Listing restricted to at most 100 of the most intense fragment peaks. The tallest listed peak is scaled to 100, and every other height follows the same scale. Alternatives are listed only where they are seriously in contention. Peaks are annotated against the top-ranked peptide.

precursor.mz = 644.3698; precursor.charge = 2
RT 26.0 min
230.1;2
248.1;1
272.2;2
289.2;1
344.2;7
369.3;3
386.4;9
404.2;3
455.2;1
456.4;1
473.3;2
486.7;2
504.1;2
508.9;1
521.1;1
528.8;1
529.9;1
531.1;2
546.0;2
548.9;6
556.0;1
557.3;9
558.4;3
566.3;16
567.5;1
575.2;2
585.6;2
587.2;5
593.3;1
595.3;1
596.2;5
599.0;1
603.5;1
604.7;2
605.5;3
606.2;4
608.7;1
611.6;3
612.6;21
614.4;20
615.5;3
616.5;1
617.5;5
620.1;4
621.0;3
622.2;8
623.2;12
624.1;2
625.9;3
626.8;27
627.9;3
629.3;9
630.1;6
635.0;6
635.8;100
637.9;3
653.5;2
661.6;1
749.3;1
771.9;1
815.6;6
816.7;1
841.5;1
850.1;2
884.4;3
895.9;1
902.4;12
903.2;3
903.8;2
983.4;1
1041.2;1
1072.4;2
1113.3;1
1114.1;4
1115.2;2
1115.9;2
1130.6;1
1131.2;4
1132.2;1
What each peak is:
b1 386.4
b9 2+ 557.3
y6 617.5
p-H2O 2+ 635.8
y8 815.6
y8 isotope 816.7
y9 902.4
Assignment: [TMT6plex]-RSPTLGASNR
How sure: 99%
Could also be: none in contention
Formula: C50[13C]4H95N18[15N]O17; Mass error: -0.6 ppm; Matched intensity: 35%; Backbone bonds with an ion: 4 of 9; From protein: Myeloperoxidase (MPO, P05164); Location: 184-193; Species: Homo sapiens; Observed mass: 1286.725 Da

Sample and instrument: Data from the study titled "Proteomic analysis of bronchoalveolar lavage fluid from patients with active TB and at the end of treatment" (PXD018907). Sample source (organism): Homo sapiens. Protein cleavage by trypsin. The spectra come from Orbitrap Fusion Lumos, and fragmentation was by CID. Fragment m/z values are accurate only to about 0.5.